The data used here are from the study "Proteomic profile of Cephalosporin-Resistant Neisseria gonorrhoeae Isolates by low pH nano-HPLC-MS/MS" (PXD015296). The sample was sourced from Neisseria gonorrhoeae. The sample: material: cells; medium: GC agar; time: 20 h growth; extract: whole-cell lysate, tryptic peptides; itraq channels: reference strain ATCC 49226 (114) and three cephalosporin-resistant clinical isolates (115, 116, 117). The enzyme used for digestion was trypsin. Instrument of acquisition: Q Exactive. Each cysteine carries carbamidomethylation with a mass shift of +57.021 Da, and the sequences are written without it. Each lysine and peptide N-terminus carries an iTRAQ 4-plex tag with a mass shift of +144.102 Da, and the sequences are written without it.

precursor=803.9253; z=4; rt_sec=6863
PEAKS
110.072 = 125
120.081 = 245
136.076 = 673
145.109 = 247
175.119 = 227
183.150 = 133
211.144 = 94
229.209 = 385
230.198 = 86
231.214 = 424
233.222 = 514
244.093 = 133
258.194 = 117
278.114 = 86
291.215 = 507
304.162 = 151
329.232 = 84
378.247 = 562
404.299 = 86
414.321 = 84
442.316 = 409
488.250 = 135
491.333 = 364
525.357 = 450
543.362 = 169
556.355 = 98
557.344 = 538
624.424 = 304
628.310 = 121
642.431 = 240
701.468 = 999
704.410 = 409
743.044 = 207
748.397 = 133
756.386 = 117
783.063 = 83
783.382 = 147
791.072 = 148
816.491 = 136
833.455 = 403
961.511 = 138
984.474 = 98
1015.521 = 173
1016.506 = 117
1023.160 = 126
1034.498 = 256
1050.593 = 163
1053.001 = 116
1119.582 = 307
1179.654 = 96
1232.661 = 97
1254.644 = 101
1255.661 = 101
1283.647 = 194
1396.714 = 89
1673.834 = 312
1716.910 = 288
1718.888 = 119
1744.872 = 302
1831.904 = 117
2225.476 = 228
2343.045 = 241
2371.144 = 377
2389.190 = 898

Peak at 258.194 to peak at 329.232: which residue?
A gap of 71.038 fits alanine (A), residue mass 71.037.

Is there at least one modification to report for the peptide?
No.

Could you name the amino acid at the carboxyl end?
The residue is lysine (K).

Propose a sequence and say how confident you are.
IALDFEQTGISMDQQVLEYADPLLSK (almost certain)

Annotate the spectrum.
120.081 → imm F
136.076 → imm Y
145.109 → whole tag
183.150 → internal PL-CO
211.144 → internal PL
230.198 → a1
244.093 → internal DQ
258.194 → b1
291.215 → y1
329.232 → b2
378.247 → y2
414.321 → a3
442.316 → b3
491.333 → y3
557.344 → b4
701.468 → y5
704.410 → b5
816.491 → y6
833.455 → b6
961.511 → b7
1050.593 → y8
1119.582 → b9
1179.654 → y9
1232.661 → b10

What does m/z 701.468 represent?
The peak at m/z 701.468 is the ion y5, which here means the last 5 residues (PLLSK), charge 1+.